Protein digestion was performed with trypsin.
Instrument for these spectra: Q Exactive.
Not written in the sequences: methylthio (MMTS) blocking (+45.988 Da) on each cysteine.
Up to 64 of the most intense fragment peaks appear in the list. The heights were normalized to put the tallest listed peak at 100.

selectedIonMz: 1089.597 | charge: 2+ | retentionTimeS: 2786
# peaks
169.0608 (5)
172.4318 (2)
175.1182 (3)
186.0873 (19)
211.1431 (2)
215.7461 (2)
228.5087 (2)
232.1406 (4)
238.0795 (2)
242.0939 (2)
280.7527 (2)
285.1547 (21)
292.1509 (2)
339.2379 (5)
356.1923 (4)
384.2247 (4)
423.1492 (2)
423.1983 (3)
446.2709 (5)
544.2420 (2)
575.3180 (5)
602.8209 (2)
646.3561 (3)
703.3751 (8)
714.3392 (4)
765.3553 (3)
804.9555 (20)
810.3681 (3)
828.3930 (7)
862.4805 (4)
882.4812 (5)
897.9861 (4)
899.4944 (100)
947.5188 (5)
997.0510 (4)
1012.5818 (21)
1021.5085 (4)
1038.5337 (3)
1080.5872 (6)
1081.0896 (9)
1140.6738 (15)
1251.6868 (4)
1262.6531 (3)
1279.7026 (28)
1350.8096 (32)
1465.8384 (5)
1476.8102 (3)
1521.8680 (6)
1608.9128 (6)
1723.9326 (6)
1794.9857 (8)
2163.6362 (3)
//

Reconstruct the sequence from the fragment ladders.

Neutral mass 2177.179 Da (precursor m/z 1089.597, 2+).

Reading the y ions from the C-terminus, with water plus a proton (19.018) as the start:
y1 175.1182: +156.1004 = R
y2 232.1406: +57.0224 = G
y4 446.2709: +214.1303 = a gap, perhaps L/I + T
y5 575.3180: +129.0471 = E
y6 646.3561: +71.0381 = A
y7 703.3751: +57.0190 = G
y9 899.4944: +196.1193 = a gap, perhaps P + V
y10 1012.5818: +113.0874 = L/I
y11 1140.6738: +128.0920 = K
y13 1350.8096: +210.1358 = a gap, perhaps L/I + P
y15 1521.8680: +171.0584 = a gap, perhaps G + N
y16 1608.9128: +87.0448 = S
y17 1723.9326: +115.0198 = D
y18 1794.9857: +71.0531 = A
Difference between MH+ and the last y ion: 383.20 = a stretch of undetermined residues

Reading from the N-terminal end, the b series starts at a proton (1.007):
b2 186.0873: +185.0800 = a gap, perhaps A + N, or G + Q
b3 285.1547: +99.0674 = V
b4 384.2247: +99.0700 = V
b(n) 714.3392: +330.1145 = a stretch of undetermined residues
b(n) 828.3930: +114.0538 = N
b(n) 1038.5337: +210.1407 = a gap, perhaps L/I + P
b(n) 1279.7026: +241.1689 = a gap, perhaps K + L/I

Joining the ladders at b 714.3392 and y 1521.8680: 57.01 = G

Partial sequence: [185.0800 Da]VVADSGN[210.1407 Da]KL[196.1193 Da]GAE[214.1303 Da]GR. L = Leu or Ile.

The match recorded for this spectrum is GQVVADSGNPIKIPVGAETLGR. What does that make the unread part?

185.0800 = GQ (calculated 185.080)
210.1407 = PI (calculated 210.137)
196.1193 = PV (calculated 196.121)
214.1303 = TL (calculated 214.132)
The peptide's calculated mass is 2177.180 Da.

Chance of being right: 0.99
Peak assignments: 175.1182 -> y1 | 232.1406 -> y2 | 446.2709 -> y4 | 575.3180 -> y5 | 646.3561 -> y6 | 703.3751 -> y7 | 899.4944 -> y9 | 1012.5818 -> y10 | 1140.6738 -> y11 | 1350.8096 -> y13 | 1521.8680 -> y15 | 1608.9128 -> y16 | 804.9555 -> y16 2+ | 1723.9326 -> y17 | 862.4805 -> y17 2+ | 1794.9857 -> y18 | 897.9861 -> y18 2+ | 947.5188 -> y19 2+ | 997.0510 -> y20 2+ | 186.0873 -> b2 | 285.1547 -> b3 | 384.2247 -> b4 | 714.3392 -> b8 | 828.3930 -> b9 | 1038.5337 -> b11 | 1279.7026 -> b13 | 882.4812 -> y9-NH3 | 169.0608 -> b2-NH3 | 810.3681 -> b9-H2O | 1021.5085 -> b11-NH3 | 1262.6531 -> b13-NH3 | 1080.5872 -> prec-H2O 2+ | 1081.0896 -> prec-NH3 2+ | 211.1431 -> int. PI | 339.2379 -> int. PIK